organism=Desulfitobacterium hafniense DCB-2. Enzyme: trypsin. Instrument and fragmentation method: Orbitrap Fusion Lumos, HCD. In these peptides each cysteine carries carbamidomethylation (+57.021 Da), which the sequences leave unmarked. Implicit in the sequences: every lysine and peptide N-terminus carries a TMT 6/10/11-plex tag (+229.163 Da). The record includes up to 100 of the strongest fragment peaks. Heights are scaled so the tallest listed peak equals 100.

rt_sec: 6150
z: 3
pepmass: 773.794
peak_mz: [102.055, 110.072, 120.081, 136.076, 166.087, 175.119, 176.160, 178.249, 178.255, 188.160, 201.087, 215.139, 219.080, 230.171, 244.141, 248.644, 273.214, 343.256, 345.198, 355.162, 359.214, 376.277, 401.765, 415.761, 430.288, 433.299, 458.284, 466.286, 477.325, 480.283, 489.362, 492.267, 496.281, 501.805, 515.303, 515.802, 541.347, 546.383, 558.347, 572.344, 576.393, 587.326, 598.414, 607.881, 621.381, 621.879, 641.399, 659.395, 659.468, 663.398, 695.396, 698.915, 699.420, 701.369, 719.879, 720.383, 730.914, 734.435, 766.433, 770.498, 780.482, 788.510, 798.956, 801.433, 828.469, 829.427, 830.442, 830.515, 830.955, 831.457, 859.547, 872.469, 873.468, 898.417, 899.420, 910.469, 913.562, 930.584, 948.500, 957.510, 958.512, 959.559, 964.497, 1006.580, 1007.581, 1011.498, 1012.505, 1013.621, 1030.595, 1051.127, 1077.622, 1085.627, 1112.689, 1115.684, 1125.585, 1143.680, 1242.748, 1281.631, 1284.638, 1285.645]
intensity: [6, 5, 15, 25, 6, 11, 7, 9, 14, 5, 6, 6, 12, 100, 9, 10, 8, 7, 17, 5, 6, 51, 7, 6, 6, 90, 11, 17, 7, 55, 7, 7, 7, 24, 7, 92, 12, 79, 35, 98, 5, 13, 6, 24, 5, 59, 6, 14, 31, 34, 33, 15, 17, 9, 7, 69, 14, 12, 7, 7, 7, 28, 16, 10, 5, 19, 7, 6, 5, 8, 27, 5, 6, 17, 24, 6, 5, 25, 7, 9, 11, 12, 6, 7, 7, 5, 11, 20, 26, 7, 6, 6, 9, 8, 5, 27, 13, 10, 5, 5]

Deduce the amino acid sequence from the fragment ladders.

The uncharged mass of the precursor at m/z 773.794 (3+) is 2318.360 Da.

Reading from the C-terminal end, the y series starts at water plus a proton (19.018):
y1 376.277: +357.259 = K(+229.16)
y2 433.299: +57.022 = G
y3 546.383: +113.084 = L/I
y4 659.468: +113.085 = L/I
y5 788.510: +129.042 = E
y6 859.547: +71.037 = A
y7 930.584: +71.037 = A
y8 1077.622: +147.038 = M(+15.99)
Spacing between the final y ion and MH+: 1241.75 = residues left unassigned

Starting from a proton (1.007), the b series reads from the N-terminus:
b1 345.198: +344.191 = D with the terminal +229.16
b3 830.515: +485.317 = a mass that would fit K(+229.16) + Q
b4 959.559: +129.044 = E
b5 1030.595: +71.036 = A
b6 1143.680: +113.085 = L/I
b7 1242.748: +99.068 = V

These steps get as far as D[485.317]EALVM(+15.99)AAELLGK, leaving the gaps open. Any L could be I.

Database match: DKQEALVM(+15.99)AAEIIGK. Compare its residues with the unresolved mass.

K(+229.16)Q weighs 485.316, for the gap of 485.317.
Total: 2318.349 Da calculated, 2318.360 Da from the precursor.

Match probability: 99%
Labelled peaks: Imm-E (102.055); internal-EA (201.087); internal-M(+15.99)A (219.080); intact tag (230.171); b1 (345.198); y1 (376.277); b3++ (415.761); y2 (433.299); b4++ (480.283); b5++ (515.802); y3 (546.383); b6++ (572.344); b7++ (621.879); y4 (659.468); b8++ (695.396); b9++ (730.914); b10++ (766.433); y5-H2O (770.498); y5 (788.510); b3 (830.515); b11++ (830.955); b11++ isotope (831.457); y6 (859.547); y7-NH3 (913.562); y7 (930.584); b4 (959.559); y8-CH4SO (1013.621); b5 (1030.595); y8 (1077.622); y9-CH4SO (1112.689); a6 (1115.684); b6 (1143.680); b7 (1242.748)